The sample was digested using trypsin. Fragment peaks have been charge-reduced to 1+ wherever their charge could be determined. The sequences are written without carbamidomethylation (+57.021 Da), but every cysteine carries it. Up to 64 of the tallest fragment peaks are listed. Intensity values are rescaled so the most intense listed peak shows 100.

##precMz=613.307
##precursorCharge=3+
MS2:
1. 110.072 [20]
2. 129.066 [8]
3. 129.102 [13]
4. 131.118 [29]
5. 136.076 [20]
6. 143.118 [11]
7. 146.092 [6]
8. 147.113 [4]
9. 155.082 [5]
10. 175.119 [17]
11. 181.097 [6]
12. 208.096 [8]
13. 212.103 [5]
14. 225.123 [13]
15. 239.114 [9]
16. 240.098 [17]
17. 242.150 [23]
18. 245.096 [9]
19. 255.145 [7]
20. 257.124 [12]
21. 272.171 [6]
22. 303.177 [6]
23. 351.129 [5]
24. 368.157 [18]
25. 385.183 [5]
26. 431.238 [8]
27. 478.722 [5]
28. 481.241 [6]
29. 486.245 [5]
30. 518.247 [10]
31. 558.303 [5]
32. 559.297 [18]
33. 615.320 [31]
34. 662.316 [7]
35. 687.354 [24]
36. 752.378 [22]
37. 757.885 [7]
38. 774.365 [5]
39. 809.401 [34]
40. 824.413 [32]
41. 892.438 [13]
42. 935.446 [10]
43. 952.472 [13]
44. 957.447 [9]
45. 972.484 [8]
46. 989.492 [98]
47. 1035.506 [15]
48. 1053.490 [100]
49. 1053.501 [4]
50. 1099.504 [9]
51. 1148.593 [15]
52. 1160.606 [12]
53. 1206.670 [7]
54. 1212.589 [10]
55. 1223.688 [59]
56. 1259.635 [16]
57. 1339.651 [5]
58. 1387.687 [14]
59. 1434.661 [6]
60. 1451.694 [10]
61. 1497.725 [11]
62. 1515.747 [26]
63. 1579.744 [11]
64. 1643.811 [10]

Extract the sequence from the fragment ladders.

With m/z 613.307 and charge 3+, the precursor has a neutral mass of 1836.899 Da.

The y series is read from the C-terminus and starts from water plus a proton (19.018):
y1 175.119: +156.101 = R
y2 303.177: +128.058 = Q
y3 431.238: +128.061 = Q
y4 559.297: +128.059 = Q
y5 687.354: +128.057 = Q
y6 824.413: +137.059 = H
y7 952.472: +128.059 = Q
y8 1099.504: +147.032 = M(+15.99)
y9 1212.589: +113.085 = L/I
Beyond the last y ion, up to the whole peptide (MH+): 625.32 = a stretch that the mass alone does not identify

The steps fix <gap 625.32>LM[Oxidation]QHQQQQR, where a mass stands for residues that they leave open. Mass does not tell L from I, so L stands for either.

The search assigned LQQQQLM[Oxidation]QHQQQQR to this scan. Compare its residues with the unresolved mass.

625.32: LQQQQ, 625.318 by calculation
The peptide's calculated mass is 1836.901 Da.

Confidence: 0.99
Ions assigned:
110.072  immonium H
175.119  y1
225.123  b2-NH3
242.150  b2
303.177  y2
385.183  int QQQ
431.238  y3
481.241  b4-NH3
559.297  y4
662.316  y10-NH3++
687.354  y5
824.413  y6
935.446  y7-NH3
952.472  y7
1035.506  y8-CH4SO
1099.504  y8
1148.593  y9-CH4SO
1212.589  y9
1451.694  y11-NH3
1579.744  y12-NH3